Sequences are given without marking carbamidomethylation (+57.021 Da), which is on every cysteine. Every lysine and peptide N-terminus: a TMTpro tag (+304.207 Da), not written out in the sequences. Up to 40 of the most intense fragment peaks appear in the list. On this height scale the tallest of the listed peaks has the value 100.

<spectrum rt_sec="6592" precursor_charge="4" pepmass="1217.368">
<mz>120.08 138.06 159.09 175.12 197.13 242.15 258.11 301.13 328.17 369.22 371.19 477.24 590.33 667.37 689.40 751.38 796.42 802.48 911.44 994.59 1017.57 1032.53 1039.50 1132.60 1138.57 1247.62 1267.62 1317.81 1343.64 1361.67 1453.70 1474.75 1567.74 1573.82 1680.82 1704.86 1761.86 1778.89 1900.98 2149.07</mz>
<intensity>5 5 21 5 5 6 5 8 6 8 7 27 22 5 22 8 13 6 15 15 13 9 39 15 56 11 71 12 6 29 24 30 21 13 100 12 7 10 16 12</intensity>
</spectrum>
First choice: FNTEDQVEWNLVLQEVAAFIEADPVMVLNDDNTIVITSNR
Reliability: 99%
PTMs: only the fixed ones | Formula: C209[13C]7H338N52[15N]2O71S | Theoretical neutral mass: 4865.4394 Da | Share of listed intensity explained: 88% | Bonds covered: 22 of 39 | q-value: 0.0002 | Protein match: Protein SCAI (Scai, A0A8I6GB80) | Protein positions: 217-256 | Measured neutral mass: 4865.443 Da | Stretches of unproven order: F1-T3, V12-D23, P24-V25, N32-T33, T37-N39
Assignments:
ion	m/z
y1+	175.12
y4+	477.24
y5+	590.33
y6+	689.40
y7+	802.48
y9+	1017.57
y10+	1132.60
y11+	1247.62
y12+	1361.67
y13+	1474.75
y14+	1573.82
y15+	1704.86
y17+	1900.98
b3+	667.37
b4+	796.42
b5+	911.44
b6+	1039.50
b7+	1138.57
b8+	1267.62
b9+	1453.70
b10+	1567.74
b11+	1680.82
b12-H2O+	1761.86
internal PV	197.13
internal LQ	242.15
internal QE	258.11
internal WN	301.13
internal PVM	328.17
internal LQE	371.19
F immonium	120.08
W immonium	159.09

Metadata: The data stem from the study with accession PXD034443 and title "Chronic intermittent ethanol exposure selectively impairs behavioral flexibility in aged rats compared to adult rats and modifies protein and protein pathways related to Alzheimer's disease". Sample from Rattus norvegicus. Experimental condition: material: hippocampus; time: young adult (8 weeks old at start); tmt mix: ethanol gavage and water gavage rats; fraction: 2. Digestion was done with trypsin. The instrument used was Q Exactive HF.